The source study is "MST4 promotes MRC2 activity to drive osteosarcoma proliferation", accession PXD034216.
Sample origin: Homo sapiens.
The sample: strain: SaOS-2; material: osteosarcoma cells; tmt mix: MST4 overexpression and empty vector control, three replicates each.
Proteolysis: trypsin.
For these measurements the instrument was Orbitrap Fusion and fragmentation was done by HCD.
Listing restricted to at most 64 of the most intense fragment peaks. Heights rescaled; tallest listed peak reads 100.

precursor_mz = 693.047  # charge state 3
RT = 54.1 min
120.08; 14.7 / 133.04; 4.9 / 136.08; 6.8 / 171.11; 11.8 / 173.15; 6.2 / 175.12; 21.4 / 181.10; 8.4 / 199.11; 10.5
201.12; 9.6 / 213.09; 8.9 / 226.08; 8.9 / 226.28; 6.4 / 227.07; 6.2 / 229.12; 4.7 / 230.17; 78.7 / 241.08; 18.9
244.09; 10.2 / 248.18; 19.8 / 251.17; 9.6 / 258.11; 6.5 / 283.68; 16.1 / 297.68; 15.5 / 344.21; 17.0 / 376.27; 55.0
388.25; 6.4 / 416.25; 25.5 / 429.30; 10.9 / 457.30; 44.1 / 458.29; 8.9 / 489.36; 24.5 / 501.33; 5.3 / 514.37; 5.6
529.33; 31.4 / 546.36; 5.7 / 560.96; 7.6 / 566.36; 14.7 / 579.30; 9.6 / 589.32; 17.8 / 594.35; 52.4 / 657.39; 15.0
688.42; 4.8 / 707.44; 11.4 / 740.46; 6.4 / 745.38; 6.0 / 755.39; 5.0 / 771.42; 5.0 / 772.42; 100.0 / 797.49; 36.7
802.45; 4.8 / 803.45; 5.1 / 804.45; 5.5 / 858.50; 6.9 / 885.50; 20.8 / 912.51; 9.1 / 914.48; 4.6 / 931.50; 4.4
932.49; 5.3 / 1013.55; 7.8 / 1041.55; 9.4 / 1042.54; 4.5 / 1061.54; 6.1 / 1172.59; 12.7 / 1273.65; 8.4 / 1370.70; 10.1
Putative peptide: [+229.1629]-NLHIPTMEN[+0.9840]GPELILR, 99%
PTMs: a TMT 6/10/11-plex tag on the N-terminus and deamidation on N9; Elemental formula: C89[13C]4H154N23[15N]O27S; Calculated monoisotopic mass: 2076.1241 Da; Matched intensity: 38%
Fragment ions: 175.12 y1 | 230.17 tag ion | 297.68 b3(2+) | 344.21 b1 | 429.30 a2 | 457.30 b2 | 514.37 y4 | 566.36 a3 | 594.35 b3 | 707.44 b4 | 740.46 y6 | 797.49 y7 | 912.51 y8 | 1041.55 y9 | 1172.59 y10 | 1273.65 y11 | 1370.70 y12